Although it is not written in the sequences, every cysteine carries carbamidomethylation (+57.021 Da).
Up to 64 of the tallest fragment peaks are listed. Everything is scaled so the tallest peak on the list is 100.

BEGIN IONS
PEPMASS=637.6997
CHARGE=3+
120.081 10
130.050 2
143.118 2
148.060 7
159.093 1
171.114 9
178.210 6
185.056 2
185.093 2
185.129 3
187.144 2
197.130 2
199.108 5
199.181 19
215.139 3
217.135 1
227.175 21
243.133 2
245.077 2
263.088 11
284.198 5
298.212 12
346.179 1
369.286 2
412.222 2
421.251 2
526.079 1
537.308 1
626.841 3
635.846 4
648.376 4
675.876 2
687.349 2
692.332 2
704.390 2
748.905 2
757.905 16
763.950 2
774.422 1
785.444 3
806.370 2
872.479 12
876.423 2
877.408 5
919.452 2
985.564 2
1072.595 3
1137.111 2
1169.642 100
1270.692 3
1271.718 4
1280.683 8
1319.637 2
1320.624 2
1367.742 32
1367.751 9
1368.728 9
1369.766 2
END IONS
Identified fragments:
mz,ion
421.251,y3
648.376,y5
785.444,y6
872.479,y7
985.564,y8
1072.595,y9
1169.642,y10
1270.692,y11
635.846,y11 2+
1367.742,y12
757.905,y13 2+
227.175,b2
298.212,b3
626.841,y11-H2O 2+
748.905,y13-H2O 2+
199.181,a2
143.118,AV-CO internal
171.114,AV internal
185.093,PS internal
185.129,LA internal
199.108,PT internal
284.198,LAV internal
120.081,immonium F
First choice: ILAVFPTPSISHQVVFR (very high)
Modifications: none; Monoisotopic mass: 1910.0778 Da; Precursor mass error: -0.3 ppm; Intensity explained: 72%; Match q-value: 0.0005; Observed mass: 1910.077 Da; Residues the ladder does not order: Q13-V14, V15-R17

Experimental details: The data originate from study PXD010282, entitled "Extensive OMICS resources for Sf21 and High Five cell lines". The study's record names Spodoptera frugiperda and Trichoplusia ni. Digestion of the proteins employed trypsin. These are deconvoluted peaks, so an ion of higher charge, the precursor included, can appear at its 1+ m/z.